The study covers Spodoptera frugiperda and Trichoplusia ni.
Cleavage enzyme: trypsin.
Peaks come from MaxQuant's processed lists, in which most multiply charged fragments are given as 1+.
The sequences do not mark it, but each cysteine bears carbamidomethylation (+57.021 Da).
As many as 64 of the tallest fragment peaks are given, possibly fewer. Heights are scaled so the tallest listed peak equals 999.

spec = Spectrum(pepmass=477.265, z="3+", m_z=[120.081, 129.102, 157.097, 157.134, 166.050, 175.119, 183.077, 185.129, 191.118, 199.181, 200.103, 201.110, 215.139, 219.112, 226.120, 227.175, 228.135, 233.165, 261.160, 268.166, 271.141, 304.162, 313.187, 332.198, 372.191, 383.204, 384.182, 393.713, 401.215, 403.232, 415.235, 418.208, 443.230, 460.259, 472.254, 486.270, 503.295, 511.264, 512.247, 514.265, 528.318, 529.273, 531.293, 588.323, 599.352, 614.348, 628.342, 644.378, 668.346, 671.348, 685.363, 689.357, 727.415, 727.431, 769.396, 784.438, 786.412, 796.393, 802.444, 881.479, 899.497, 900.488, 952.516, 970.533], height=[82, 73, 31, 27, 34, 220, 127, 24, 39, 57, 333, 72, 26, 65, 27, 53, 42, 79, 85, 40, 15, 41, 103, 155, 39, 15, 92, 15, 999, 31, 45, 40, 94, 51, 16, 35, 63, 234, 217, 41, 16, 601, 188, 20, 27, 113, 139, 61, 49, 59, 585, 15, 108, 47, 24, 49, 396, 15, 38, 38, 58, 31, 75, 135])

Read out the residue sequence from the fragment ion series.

Converting the precursor at m/z 477.265 (3+) to neutral mass gives 1428.773 Da.

For the y series, read from the C-terminus and start from water plus a proton (19.018):
y1 175.119: +156.101 = R
y2 304.162: +129.043 = E
y3 401.215: +97.053 = P
y4 529.273: +128.058 = Q
y5 628.342: +99.069 = V
y6 685.363: +57.021 = G
y7 786.412: +101.049 = T
y8 899.497: +113.085 = L/I
y9 970.533: +71.036 = A
Last y -> MH+ (whole peptide): 459.25 = an unresolved gap

From a start of one proton (1.007), the b ions read from the N-terminal end:
b2 200.103: +199.096 = a gap that may be A + Q (this step gives no order)
b3 313.187: +113.084 = L/I
b4 460.259: +147.072 = F
b5 531.293: +71.034 = A
b6 644.378: +113.085 = L/I
b8 802.444: +158.066 = a gap that may be A + S, or G + T (this step gives no order)

These steps get as far as [199.096]LFALTGVQPER, leaving the gaps open. Each L may be isoleucine.

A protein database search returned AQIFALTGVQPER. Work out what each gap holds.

AQ accounts for the 199.096 gap (calc. 199.096).
Peptide mass: 1428.773 Da (calculated).

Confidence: firm, 99%
Fragment matches: 401.215 = y3, 529.273 = y4, 685.363 = y6, 786.412 = y7, 200.103 = b2, 511.264 = y4-18, 175.119 = y1, 512.247 = y4-17, 531.293 = b5, 332.198 = int IFA, 628.342 = y5, 970.533 = y9, 183.077 = b2-17, 727.415 = b7-18, 313.187 = b3, 443.230 = b4-17, 261.160 = int IF, 120.081 = immonium F, 233.165 = int IF-28, 952.516 = y9-18, 129.102 = int GV-28, 201.110 = y3^2, 219.112 = int FA, 503.295 = a5, 644.378 = b6, 899.497 = y8, 460.259 = b4, 784.438 = b8-18, 228.135 = int VQ, 514.265 = b5-17, 304.162 = y2, 191.118 = int FA-28, 881.479 = y8-18, 802.444 = b8, 157.097 = int GV, 157.134 = int AL-28, 226.120 = int QP, 215.139 = int LT, 185.129 = int AL, 383.204 = y3-18, 393.713 = y7^2